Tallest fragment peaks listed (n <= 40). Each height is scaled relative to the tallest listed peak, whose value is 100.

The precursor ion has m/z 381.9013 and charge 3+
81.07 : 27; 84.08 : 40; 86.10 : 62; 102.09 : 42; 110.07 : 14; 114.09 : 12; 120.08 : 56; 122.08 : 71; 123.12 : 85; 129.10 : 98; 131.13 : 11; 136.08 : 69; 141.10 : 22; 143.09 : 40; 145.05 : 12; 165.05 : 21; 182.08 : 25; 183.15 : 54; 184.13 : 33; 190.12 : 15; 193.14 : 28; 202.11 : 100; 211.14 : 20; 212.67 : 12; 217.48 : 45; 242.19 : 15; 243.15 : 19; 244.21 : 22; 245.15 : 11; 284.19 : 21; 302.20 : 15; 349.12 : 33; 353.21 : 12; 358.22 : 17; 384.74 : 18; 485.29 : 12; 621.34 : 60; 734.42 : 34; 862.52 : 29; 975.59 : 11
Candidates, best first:
1) APLKLPRVSY (confidence 99%)
Modifications: none
Formula: C54H90N14O13
Calculated mass: 1142.6812 Da
Precursor error: +0.8 ppm
Bonds covered: 6 of 9
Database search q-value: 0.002
From protein: Nucleus accumbens-associated protein 2 (NACC2, Q96BF6)
Species: Homo sapiens
Residues whose order the peaks leave open: P6-S9
Assignments:
182.08,y1 +Y
621.34,y5
734.42,y6 +L
862.52,y7 +K
975.59,y8 +L
358.22,y9+++ +P
302.20,b6-NH3++
141.10,a2
84.08,immonium K-NH3
86.10,immonium L/I
136.08,immonium Y

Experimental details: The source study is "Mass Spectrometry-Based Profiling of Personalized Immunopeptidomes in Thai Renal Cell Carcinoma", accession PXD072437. In terms of species, the sample is from Homo sapiens. Recorded for this sample: material: kidney tumour tissue; clinical group: renal cell carcinoma; extract: HLA class I immunopeptides (W6/32 immunoprecipitation); fraction: 4. Proteolytic digestion was not part of the sample preparation. These spectra were measured on Q Exactive HF.